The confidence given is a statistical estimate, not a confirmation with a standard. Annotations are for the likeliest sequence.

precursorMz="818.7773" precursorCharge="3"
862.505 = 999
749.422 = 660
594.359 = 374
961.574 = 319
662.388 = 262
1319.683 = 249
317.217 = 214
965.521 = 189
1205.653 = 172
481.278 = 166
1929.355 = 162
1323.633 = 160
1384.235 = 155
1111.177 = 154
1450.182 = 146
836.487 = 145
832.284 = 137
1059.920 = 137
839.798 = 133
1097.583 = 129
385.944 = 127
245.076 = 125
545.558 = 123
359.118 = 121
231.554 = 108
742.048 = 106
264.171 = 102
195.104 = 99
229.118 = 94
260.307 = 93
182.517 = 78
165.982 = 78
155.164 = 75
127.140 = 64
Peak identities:
m/z 317.217: y3
m/z 662.388: y6
m/z 749.422: y7
m/z 862.505: y8
m/z 961.574: y9
m/z 1205.653: y11
m/z 1319.683: y12
m/z 229.118: int EV
m/z 245.076: int DE
m/z 359.118: int END
m/z 481.278: int PVVNA
m/z 594.359: int PVVNAI
Interpretation: GIPVVNAIELENDEVISTMIAVK (highly likely)
Mods: none
Elemental formula: C108H184N26O36S
Calculated mass: 2453.3087 Da
Precursor mass error: +0.5 ppm
Bonds covered: 7 of 22
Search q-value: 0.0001
Measured neutral mass: 2453.310 Da
Order taken from the database: G1-E11, D13-E14, T18-I20, A21-K23

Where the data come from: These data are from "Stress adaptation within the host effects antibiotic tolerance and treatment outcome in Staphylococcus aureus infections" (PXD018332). Species sampled: Staphylococcus aureus. Sample conditions: extract: insoluble protein fraction, trypsin digest. enzyme=trypsin. Acquisition was done on Q Exactive.